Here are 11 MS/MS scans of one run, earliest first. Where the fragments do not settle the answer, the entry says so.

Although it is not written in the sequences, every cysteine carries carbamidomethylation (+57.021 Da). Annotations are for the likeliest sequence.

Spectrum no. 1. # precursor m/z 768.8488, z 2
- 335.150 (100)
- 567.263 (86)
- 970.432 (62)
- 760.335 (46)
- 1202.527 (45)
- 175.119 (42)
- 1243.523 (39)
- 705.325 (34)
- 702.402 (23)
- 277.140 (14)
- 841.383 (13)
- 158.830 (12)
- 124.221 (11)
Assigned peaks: 175.12 y1+; 277.14 b2-NH3+; 335.15 y2+; 567.26 b5+; 760.34 parent-NH3++; 841.38 y6+; 970.43 y7+; 1202.53 b10+; 1243.52 y10+
Likeliest peptide: HRTGDEITYQ[+0.9840]CR [probable]
Intensity explained: 85% | Bonds covered: 5 of 11 | Taxon: Homo sapiens | Order not shown by the fragments: H1-R2, T3-D5, I7-Q10

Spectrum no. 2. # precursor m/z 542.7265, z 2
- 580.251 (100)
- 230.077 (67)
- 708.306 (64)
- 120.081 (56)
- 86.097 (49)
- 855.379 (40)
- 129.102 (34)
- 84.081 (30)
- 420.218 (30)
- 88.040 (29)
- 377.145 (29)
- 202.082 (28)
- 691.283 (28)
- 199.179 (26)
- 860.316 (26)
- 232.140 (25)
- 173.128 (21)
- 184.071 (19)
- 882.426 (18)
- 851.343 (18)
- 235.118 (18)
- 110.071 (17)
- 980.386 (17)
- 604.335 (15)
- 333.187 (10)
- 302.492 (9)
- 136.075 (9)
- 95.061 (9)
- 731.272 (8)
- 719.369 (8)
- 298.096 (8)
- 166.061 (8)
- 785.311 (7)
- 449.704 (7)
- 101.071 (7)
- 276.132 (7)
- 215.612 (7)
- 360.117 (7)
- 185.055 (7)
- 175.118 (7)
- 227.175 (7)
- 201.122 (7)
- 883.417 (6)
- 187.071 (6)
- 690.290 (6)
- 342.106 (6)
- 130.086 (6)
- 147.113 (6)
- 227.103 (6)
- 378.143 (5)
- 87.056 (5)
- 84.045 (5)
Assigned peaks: 84.05 imm Q-NH3; 87.06 a1+; 88.04 imm D; 101.07 imm Q; 120.08 imm F; 175.12 y1+; 202.08 a2+; 230.08 b2+; 232.14 y2+; 276.13 internal-FQ; 333.19 y3+; 360.12 b3-NH3+; 377.15 b3+; 420.22 y4+; 580.25 y5+; 690.29 y6-H2O+; 691.28 y6-NH3+; 708.31 y6+; 855.38 y7+
Likeliest peptide: NDFQCSTGR [confident]
Intensity explained: 55% | Bonds covered: 7 of 8 | Taxon: Homo sapiens | Specificity: one end was not made by the enzyme | Order not shown by the fragments: N1-D2

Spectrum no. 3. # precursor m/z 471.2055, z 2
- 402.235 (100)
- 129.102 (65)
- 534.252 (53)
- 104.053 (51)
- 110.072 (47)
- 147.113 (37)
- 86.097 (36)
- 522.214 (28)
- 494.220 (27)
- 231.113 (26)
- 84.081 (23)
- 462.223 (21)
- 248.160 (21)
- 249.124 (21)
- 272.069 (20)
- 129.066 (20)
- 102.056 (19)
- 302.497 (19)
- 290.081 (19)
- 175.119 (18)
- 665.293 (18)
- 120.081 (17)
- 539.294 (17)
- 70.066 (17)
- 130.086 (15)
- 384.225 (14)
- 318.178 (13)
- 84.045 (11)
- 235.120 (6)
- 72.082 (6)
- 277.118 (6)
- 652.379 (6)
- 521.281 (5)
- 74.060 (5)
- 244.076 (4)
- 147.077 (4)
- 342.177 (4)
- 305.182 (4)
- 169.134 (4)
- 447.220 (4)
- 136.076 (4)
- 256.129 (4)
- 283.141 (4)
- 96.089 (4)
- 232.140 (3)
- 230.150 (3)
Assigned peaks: 84.05 imm E-H2O; 84.08 imm K-NH3; 102.06 a1+; 104.05 imm M; 120.08 imm F; 129.10 y1-H2O+; 130.09 y1-NH3+; 147.11 y1+; 249.12 a2+; 277.12 b2+; 318.18 y3+; 447.22 y4+; 534.25 y5+; 665.29 y6+
Likeliest peptide: EFMSQ[+0.9840]GNK [probable] or EFMSQGN[+0.9840]K [unlikely]
Intensity explained: 40% | Bonds covered: 5 of 7 | Taxon: Homo sapiens | Order not shown by the fragments: E1-F2, G6-N7

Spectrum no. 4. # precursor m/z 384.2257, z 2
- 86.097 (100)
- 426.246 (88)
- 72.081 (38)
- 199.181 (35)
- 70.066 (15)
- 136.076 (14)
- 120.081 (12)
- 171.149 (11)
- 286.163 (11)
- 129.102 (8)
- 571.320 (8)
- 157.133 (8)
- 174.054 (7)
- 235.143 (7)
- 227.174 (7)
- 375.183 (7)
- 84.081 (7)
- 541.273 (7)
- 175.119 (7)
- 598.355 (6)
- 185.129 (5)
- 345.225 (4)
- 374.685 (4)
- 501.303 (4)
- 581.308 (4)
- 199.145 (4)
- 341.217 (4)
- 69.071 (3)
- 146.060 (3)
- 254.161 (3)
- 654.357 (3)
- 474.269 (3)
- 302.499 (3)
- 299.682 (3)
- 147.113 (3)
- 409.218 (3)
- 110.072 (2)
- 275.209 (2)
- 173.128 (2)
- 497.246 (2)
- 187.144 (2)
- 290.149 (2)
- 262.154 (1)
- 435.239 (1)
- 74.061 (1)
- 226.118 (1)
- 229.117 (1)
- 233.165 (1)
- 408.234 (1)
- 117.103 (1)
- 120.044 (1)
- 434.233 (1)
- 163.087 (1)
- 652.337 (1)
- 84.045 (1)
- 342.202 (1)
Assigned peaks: 70.07 imm P; 86.10 imm L/I; 199.18 a2+; 227.17 b2+; 229.12 internal-LD; 254.16 internal-PR; 342.20 b3+; 408.23 y4-H2O+; 409.22 y4-NH3+; 426.25 y4+; 541.27 y5+; 654.36 y6+
Likeliest peptide: ILDPRGP [possible]

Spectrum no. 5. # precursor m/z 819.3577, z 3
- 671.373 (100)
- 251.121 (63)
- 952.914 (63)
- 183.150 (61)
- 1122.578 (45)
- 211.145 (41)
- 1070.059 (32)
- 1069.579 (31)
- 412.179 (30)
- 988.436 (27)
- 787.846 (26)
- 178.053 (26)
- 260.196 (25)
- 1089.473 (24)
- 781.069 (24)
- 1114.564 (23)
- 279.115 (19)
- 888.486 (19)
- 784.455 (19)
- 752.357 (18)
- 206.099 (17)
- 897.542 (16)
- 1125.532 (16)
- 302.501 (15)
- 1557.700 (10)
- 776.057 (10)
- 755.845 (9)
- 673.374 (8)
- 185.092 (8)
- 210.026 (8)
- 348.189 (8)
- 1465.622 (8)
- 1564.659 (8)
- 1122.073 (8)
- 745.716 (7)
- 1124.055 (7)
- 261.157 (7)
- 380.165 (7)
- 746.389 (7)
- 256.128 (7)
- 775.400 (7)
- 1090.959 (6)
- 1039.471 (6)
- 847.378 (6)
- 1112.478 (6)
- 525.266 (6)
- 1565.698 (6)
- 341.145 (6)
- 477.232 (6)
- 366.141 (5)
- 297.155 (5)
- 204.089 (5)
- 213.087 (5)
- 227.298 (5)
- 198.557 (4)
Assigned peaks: 251.12 a2+; 261.16 y2+; 279.12 b2+; 341.15 internal-PDQ; 348.19 y3+; 380.17 b3+; 477.23 y4+; 752.36 y6+; 952.91 y16++; 988.44 y17++; 1089.47 y19++; 1465.62 y12+; 1564.66 y13+
Likeliest peptide: MFTTAPDQVD[-18.0106]KEDEDFQESNK [unlikely] or MFTTAPDQVDKED[-18.0106]EDFQESNK [unlikely] or MFTTAPDQVDKEDED[-18.0106]FQESNK [unlikely] or MFTTAPDQVDKE[-18.0106]DEDFQESNK [unlikely]

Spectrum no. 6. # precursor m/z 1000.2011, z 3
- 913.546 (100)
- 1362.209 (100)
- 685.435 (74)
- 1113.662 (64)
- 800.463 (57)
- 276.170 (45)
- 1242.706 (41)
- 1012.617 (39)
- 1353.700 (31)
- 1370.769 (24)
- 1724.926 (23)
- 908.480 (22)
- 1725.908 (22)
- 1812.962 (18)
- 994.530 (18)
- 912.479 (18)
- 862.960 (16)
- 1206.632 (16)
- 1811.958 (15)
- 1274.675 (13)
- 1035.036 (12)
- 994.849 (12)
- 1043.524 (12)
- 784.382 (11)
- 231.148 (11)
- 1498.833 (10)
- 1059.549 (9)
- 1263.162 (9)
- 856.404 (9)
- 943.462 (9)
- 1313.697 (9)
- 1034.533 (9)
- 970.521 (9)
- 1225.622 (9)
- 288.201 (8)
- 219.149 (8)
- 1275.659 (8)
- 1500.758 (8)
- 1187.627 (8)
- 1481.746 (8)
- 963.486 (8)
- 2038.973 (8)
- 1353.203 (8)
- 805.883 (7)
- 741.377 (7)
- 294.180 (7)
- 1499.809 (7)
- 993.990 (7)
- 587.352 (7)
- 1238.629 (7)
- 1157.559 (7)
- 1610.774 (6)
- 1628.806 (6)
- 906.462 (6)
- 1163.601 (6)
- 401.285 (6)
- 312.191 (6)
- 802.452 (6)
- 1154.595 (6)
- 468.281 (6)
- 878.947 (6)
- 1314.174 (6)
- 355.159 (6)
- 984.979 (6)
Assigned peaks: 276.17 b2+; 288.20 y2+; 294.18 b5++; 312.19 internal-PTL; 355.16 internal-PEQ; 401.29 y3+; 587.35 b5+; 685.44 y6+; 800.46 y7+; 802.45 b7+; 862.96 y15++; 878.95 b15++; 906.46 y16++; 908.48 y24+++; 912.48 b8-H2O+; 913.55 y8+; 943.46 b16++; 970.52 y17++; 984.98 b17-H2O++; 993.99 b17++; 994.53 parent-NH3+++; 1012.62 y9+; 1034.53 b18-H2O++; 1035.04 y18++; 1043.52 b18++; 1059.55 b9+; 1113.66 y10+; 1154.60 y20-NH3++; 1157.56 b20++; 1187.63 b10+; 1206.63 y21++; 1242.71 y11+; 1263.16 y22++; 1274.68 b11+; 1313.70 y23++; 1353.20 y24-H2O++; 1353.70 b12-H2O+; 1362.21 y24++; 1370.77 y12+; 1498.83 y13+; 1500.76 b13+; 1628.81 b14+; 1724.93 y15+; 1811.96 y16+; 1812.96 y16+ M+1
Likeliest peptide: FKPTLSQQQ[+0.9840]KSPEQQETVLDGNLIIR [likely] or FKPTLSQQ[+0.9840]QKSPEQQETVLDGNLIIR [unlikely]
Taxon: Homo sapiens

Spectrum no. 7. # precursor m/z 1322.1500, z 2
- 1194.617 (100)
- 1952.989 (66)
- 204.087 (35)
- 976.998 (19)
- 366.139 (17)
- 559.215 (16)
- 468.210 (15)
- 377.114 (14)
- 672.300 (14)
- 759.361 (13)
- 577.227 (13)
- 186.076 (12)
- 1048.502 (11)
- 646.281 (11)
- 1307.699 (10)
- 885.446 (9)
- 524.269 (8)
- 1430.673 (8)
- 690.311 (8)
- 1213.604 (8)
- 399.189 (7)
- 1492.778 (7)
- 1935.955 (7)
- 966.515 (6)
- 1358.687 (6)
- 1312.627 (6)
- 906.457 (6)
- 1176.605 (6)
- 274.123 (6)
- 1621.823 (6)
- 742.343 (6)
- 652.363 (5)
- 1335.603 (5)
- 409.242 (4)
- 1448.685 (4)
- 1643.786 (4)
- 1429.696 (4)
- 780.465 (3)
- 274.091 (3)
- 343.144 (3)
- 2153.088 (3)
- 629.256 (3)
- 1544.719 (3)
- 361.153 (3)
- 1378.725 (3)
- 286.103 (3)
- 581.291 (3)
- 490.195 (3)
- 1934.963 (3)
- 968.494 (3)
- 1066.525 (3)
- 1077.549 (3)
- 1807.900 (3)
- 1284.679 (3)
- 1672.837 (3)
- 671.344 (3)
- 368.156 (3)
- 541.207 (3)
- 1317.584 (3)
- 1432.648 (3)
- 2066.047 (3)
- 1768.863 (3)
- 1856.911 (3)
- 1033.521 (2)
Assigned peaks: 274.12 internal-CL; 343.14 internal-CLS-H2O; 361.15 internal-CLS; 377.11 b3+; 409.24 y3+; 490.20 b4+; 524.27 y4+; 559.22 b5-H2O+; 577.23 b5+; 646.28 internal-PSFENA; 652.36 y5+; 672.30 b6-H2O+; 690.31 b6+; 780.47 y6+; 966.52 y8+; 977.00 y17++; 1033.52 y18++; 1176.61 y10-H2O+; 1194.62 y10+; 1213.60 y21++; 1307.70 y11+; 1312.63 parent-H2O++; 1317.58 b12-H2O+; 1335.60 b12+; 1378.73 y12+; 1430.67 b13-H2O+; 1448.69 b13+; 1492.78 y13+; 1621.82 y14+; 1768.86 y15+; 1934.96 y17-H2O+; 1935.96 y17-NH3+; 1952.99 y17+; 2066.05 y18+; 2153.09 y19+
Likeliest peptide: TDCLSLPSFENAIPMGEKKDVYK picked at isotope +1 [confident]
Intensity explained: 67% | Bonds covered: 16 of 22 | Taxon: Homo sapiens | Order not shown by the fragments: T1-D2, P7-S8, P14-M15, G16-E17, V21-K23

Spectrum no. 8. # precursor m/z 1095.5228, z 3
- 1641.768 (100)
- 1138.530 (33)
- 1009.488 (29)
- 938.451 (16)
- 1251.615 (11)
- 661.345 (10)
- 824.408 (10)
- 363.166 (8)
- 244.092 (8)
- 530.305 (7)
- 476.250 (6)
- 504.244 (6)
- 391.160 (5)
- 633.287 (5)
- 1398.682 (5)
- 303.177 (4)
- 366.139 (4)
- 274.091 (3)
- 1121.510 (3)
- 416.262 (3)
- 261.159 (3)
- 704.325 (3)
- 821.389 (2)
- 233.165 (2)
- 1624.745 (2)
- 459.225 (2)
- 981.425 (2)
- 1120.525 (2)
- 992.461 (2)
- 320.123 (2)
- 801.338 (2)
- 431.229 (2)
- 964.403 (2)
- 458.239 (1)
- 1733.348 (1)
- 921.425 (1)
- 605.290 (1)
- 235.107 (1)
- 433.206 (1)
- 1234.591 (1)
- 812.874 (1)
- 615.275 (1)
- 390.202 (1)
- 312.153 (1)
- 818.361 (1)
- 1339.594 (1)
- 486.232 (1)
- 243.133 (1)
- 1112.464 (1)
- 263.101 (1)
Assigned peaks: 363.17 internal-QFS; 992.46 y9-NH3+; 1009.49 y9+; 1120.53 y10-H2O+; 1121.51 y10-NH3+; 1138.53 y10+
Likeliest peptide: N[+0.9840]IEAGKDDGLTDAQQQFSVKETNFSEGNLK [unlikely] or NIEAGKDDGLTDAQQ[+0.9840]QFSVKETNFSEGNLK [unlikely] or NIEAGKDDGLTDAQQQ[+0.9840]FSVKETNFSEGNLK [unlikely] or NIEAGKDDGLTDAQ[+0.9840]QQFSVKETNFSEGNLK [unlikely]

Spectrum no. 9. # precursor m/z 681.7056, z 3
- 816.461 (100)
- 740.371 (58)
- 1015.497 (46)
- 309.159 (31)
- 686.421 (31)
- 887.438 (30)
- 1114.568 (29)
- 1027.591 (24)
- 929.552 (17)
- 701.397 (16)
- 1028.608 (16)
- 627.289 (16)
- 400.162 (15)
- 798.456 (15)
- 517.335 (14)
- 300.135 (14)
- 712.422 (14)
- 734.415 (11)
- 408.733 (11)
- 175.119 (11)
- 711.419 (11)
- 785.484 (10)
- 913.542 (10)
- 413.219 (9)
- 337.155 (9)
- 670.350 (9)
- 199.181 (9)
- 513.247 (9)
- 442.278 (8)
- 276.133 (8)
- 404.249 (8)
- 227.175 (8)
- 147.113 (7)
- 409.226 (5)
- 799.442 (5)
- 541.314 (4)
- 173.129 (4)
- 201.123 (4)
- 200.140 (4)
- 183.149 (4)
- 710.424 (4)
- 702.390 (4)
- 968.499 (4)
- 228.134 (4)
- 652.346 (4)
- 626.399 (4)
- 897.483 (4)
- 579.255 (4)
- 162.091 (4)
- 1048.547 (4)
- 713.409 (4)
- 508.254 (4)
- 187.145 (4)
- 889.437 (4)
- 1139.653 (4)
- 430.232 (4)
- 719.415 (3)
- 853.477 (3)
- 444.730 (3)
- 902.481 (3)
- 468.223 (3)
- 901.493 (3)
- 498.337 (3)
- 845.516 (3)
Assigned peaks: 147.11 y1+; 200.14 internal-IN-CO; 228.13 internal-IN; 276.13 internal-FQ; 300.14 internal-PW[+15.9949]; 400.16 b3+; 404.25 y3+; 408.73 y6++; 413.22 internal-LPW[+15.9949]; 508.25 b8++; 513.25 b4+; 517.34 y4+; 541.31 internal-PW[+15.9949]LK; 627.29 b5+; 701.40 y5-H2O+; 702.39 y5-NH3+; 719.42 y5+; 740.37 b6+; 798.46 y6-H2O+; 799.44 y6-NH3+; 816.46 y6+; 887.44 b7+; 929.55 y7+; 1015.50 b8+; 1028.61 y8+; 1114.57 b9+; 1139.65 y9-NH3+
Likeliest peptide: DFHINLFQVLPW[+15.9949]LKEK [likely]

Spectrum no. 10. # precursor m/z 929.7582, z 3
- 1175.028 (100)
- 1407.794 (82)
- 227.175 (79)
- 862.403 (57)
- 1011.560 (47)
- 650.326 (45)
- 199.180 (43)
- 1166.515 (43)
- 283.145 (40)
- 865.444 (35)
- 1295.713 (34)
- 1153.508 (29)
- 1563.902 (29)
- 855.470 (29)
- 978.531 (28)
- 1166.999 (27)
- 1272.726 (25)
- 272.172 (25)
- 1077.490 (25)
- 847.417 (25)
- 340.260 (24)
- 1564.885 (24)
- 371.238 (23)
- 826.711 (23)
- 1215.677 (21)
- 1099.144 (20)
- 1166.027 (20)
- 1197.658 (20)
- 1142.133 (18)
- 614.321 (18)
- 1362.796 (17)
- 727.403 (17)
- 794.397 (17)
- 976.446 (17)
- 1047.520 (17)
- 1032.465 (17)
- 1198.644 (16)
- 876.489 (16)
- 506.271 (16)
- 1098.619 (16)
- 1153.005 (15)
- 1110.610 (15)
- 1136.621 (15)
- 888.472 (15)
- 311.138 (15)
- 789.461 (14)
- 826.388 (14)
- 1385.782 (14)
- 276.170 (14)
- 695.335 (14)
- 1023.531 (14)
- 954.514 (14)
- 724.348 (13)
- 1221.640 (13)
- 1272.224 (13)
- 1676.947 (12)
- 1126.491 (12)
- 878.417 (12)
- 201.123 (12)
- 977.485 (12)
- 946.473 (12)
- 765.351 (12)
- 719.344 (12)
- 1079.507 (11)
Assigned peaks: 283.15 a2+; 311.14 b2+; 506.27 y4+; 650.33 y6+; 724.35 b6+; 765.35 y7+; 862.40 y8+; 976.45 y9+; 1032.47 y18++; 1077.49 y10+; 1126.49 y20++; 1166.52 y21-NH3++; 1175.03 y21++
Likeliest peptide: YFKPGMPFDLMVFVTNPDGSPAYR with a calcium ion in place of two protons (+37.947 Da) (unlocalised) [possible]

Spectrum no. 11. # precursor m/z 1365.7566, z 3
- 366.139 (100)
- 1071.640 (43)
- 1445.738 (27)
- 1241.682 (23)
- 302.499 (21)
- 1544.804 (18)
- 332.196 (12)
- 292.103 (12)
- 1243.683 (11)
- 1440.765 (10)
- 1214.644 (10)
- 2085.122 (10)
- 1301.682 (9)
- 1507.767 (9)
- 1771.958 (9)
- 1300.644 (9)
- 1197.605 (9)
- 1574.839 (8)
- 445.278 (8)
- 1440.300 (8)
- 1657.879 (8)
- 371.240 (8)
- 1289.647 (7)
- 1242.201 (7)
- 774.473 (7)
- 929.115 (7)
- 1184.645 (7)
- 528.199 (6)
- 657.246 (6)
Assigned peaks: 332.20 b3+; 445.28 b4+; 774.47 y7+; 1071.64 y10+; 1184.65 y23-NH3++; 1241.68 y24++; 1243.68 y12+; 1445.74 y14+; 1544.80 y15+; 1657.88 y16+
Likeliest peptide: AIFILNEANNLGLLDPN[+0.9840]SVSLIILVSDGDPTVGELKLSK picked at isotope +2 [unlikely] or AIFILNEANNLGLLDPNSVSLIILVSDGDPTVGELKLSK picked at isotope +3 [unlikely] or AIFILN[+0.9840]EANNLGLLDPNSVSLIILVSDGDPTVGELKLSK picked at isotope +2 [unlikely] or AIFILNEAN[+0.9840]NLGLLDPNSVSLIILVSDGDPTVGELKLSK picked at isotope +2 [unlikely]

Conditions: Organism of origin: Homo sapiens. Experimental condition: material: depleted plasma; time: baseline; treatment: none (pre-treatment); clinical group: axial spondyloarthritis, non-responder. Enzymatic digestion was performed using trypsin. Spectra were acquired on Q Exactive HF.